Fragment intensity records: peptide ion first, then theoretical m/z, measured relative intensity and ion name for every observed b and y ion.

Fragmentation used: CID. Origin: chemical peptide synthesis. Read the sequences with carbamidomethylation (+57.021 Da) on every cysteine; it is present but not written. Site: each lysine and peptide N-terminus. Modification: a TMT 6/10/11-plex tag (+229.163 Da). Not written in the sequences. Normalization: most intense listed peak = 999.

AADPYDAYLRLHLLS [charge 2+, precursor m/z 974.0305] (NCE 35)
301.207 78 b1
372.244 44 b2
426.277 11 y7²⁺
469.277 22 y4
487.271 899 b3
543.327 33 y9²⁺
582.361 22 y5
584.324 111 b4
600.840 44 y10²⁺
682.372 44 y11²⁺
683.354 67 b10²⁺
730.898 33 y12²⁺
738.462 89 y6
739.896 55 b11²⁺
747.387 44 b5
788.412 33 y13²⁺
808.425 266 b12²⁺
823.930 55 y14²⁺
851.546 144 y7
862.414 411 b6
864.967 322 b13²⁺
921.509 821 b14²⁺
933.452 133 b7
1014.609 55 y8
1085.647 466 y9
1096.515 22 b8
1200.674 33 y10
1209.599 33 b9
1363.737 22 y11
1365.700 22 b10
1460.790 999 y12
1478.784 22 b11
1575.817 22 y13
1646.854 22 y14

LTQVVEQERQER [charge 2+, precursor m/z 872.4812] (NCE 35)
343.254 88 b1
432.220 147 y3
444.302 88 b2
572.361 294 b3
588.321 353 y4
650.834 59 y10²⁺
656.875 176 b9²⁺
671.429 294 b4
701.358 147 y11²⁺
717.364 29 y5
720.904 118 b10²⁺
770.497 294 b5
785.425 999 b11²⁺
845.422 411 y6
899.540 646 b6
974.465 59 y7
1027.599 118 b7
1073.533 88 y8
1156.641 588 b8
1172.602 59 y9
1300.660 29 y10
1312.742 176 b9
1401.708 29 y11
1440.801 29 b10
1569.843 617 b11

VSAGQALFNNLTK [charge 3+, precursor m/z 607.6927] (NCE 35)
188.642 40 y1²⁺
329.239 30 b1
376.276 300 y1
409.750 50 y5²⁺
477.323 759 y2
483.285 70 y6²⁺
487.308 20 b3
539.827 60 y7²⁺
544.329 190 b4
575.345 40 y8²⁺
590.407 330 y3
639.374 130 y9²⁺
672.388 999 b5
704.450 70 y4
743.425 160 b6
746.920 20 y12²⁺
818.493 70 y5
856.509 160 b7
965.562 40 y6
1003.577 60 b8
1117.620 20 b9

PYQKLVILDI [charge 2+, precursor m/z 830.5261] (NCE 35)
490.286 20 b2
544.847 230 b5²⁺
572.365 20 y5
585.887 40 y8²⁺
594.381 649 b6²⁺
618.345 20 b3
650.923 739 b7²⁺
667.418 10 y9²⁺
685.449 20 y6
707.465 440 b8²⁺
764.979 999 b9²⁺
975.603 10 b4
1042.707 20 y7
1088.687 20 b5
1170.766 10 y8
1187.755 30 b6
1300.839 10 b7

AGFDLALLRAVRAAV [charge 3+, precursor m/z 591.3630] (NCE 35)
301.207 30 b1
358.229 20 b2
416.262 40 y4
428.280 20 y8²⁺
484.822 10 y9²⁺
505.297 330 b3
515.330 60 y5
520.340 30 y10²⁺
576.882 719 y11²⁺
593.861 60 b9²⁺
620.324 999 b4
629.379 40 b10²⁺
634.396 20 y12²⁺
678.914 50 b11²⁺
707.930 10 y13²⁺
733.408 120 b5
736.441 190 y14²⁺
804.445 230 b6
917.529 90 b7
1030.613 10 b8

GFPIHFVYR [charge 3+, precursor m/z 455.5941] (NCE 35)
175.119 20 y1
338.182 40 y2
361.193 999 y5²⁺
391.232 979 b5²⁺
434.260 290 b2
437.251 240 y3
464.766 70 b6²⁺
466.261 10 y7²⁺
514.300 70 b7²⁺
531.313 20 b3
584.319 809 y4
595.832 40 b8²⁺
644.397 799 b4
721.378 220 y5

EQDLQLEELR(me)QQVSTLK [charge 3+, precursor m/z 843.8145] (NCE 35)
359.213 70 b1
376.276 130 y1
487.271 60 b2
489.360 60 y2
590.407 60 y3
601.875 20 y8²⁺
602.298 559 b3
658.417 470 y9²⁺
677.440 230 y4
715.382 110 b4
722.938 210 y10²⁺
749.409 60 b10²⁺
776.508 150 y5
787.459 40 y11²⁺
813.438 30 b11²⁺
844.001 10 y12²⁺
877.468 70 b12²⁺
904.567 80 y6
908.031 70 y13²⁺
927.002 70 b13²⁺
956.525 150 b6
964.573 999 y14²⁺
970.518 30 b14²⁺
1021.042 60 b15²⁺
1022.086 110 y15²⁺
1032.625 100 y7
1077.584 100 b16²⁺
1085.568 250 b7
1214.610 270 b8
1327.694 60 b9

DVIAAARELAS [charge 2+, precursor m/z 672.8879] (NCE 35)
345.197 390 b1
444.266 230 b2
463.785 190 b7²⁺
528.306 260 b8²⁺
557.350 280 b3
575.315 40 y5
584.848 470 b9²⁺
620.367 999 b10²⁺
628.387 270 b4
646.352 80 y6
699.424 280 b5
717.389 150 y7
770.461 150 b6
788.426 350 y8
901.510 350 y9
1000.579 330 y10
1168.689 20 b9

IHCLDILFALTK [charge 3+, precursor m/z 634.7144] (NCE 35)
376.276 410 y1
377.218 80 b4²⁺
404.760 10 y5²⁺
434.731 50 b5²⁺
477.323 440 y2
491.273 170 b6²⁺
547.815 390 b7²⁺
590.407 200 y3
621.349 370 b8²⁺
656.868 999 b9²⁺
661.445 90 y4
713.410 589 b10²⁺
763.934 669 b11²⁺
808.513 70 y5
981.539 20 b6
1094.623 30 b7

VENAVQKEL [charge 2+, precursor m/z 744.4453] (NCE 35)
329.239 150 b1
458.281 250 b2
572.324 180 b3
614.377 410 b7²⁺
618.402 190 y3
643.361 320 b4
678.898 999 b8²⁺
845.529 190 y5
870.488 180 b6
916.567 130 y6
1030.609 290 y7
1159.652 300 y8